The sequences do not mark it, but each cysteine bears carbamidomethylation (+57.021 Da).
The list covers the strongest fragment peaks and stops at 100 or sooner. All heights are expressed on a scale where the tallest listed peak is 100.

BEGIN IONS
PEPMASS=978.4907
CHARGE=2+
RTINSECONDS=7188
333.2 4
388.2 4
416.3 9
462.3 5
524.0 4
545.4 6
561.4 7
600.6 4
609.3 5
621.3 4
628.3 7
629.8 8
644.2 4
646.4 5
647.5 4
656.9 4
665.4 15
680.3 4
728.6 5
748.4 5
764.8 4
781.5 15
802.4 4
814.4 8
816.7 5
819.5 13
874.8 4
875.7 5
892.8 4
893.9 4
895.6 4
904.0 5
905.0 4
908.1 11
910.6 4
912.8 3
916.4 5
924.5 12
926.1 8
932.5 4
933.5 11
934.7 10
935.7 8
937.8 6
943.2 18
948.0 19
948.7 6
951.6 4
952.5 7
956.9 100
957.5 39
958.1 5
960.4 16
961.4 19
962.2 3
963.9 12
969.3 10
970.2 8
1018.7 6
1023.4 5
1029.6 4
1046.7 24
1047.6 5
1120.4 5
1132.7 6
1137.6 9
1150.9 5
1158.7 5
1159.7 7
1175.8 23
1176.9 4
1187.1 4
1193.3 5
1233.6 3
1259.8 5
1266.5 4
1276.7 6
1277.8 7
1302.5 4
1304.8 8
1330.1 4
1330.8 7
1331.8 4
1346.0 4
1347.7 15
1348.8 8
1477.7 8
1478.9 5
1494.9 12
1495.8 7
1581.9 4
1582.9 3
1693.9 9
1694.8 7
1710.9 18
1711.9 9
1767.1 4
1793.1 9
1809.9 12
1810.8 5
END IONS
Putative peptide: [+43.0058]-TFLREENLETAFSEVK
Match confidence: 85%
Mods: carbamylation on the N-terminus
Chemical formula: C86H134N22O30
Theoretical neutral mass: 1954.9636 Da
Mass error: +1.6 ppm
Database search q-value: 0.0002
Protein: 1-phosphofructokinase (fruK, O31714)
Species: Bacillus subtilis
Stretches of unproven order: T1-R4
Peaks accounted for: 462.3 -> y4 | 561.4 -> b4 | 609.3 -> y5 | 680.3 -> y6 | 781.5 -> y7 | 802.4 -> b6-NH3 | 819.5 -> b6 | 910.6 -> y8 | 916.4 -> b7-NH3 | 933.5 -> b7 | 1029.6 -> b8-NH3 | 1046.7 -> b8 | 1047.6 -> b8 M+1 | 1137.6 -> y10 | 1158.7 -> b9-NH3 | 1175.8 -> b9 | 1176.9 -> b9 M+1 | 1259.8 -> b10-NH3 | 1276.7 -> b10 | 1330.8 -> b11-NH3 | 1331.8 -> b11-NH3 M+1 | 1347.7 -> b11 | 1348.8 -> b11 M+1 | 1477.7 -> b12-NH3 | 1478.9 -> b12-NH3 M+1 | 1494.9 -> b12 | 1495.8 -> b12 M+1 | 1581.9 -> b13 | 1582.9 -> b13 M+1 | 1693.9 -> b14-NH3 | 1694.8 -> b14-NH3 M+1 | 1710.9 -> b14 | 1711.9 -> b14 M+1 | 1793.1 -> b15-NH3 | 1809.9 -> b15 | 1810.8 -> b15 M+1

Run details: The analysed material came from Bacillus subtilis subsp. subtilis str. 168. Conditions of this sample: strain: 168 trp+; material: cells; extract: Lys-C digest; method: LTQ Orbitrap Elite, CID. Fragmentation type: CID. Fragment masses are of low resolution, good to about 0.5 m/z.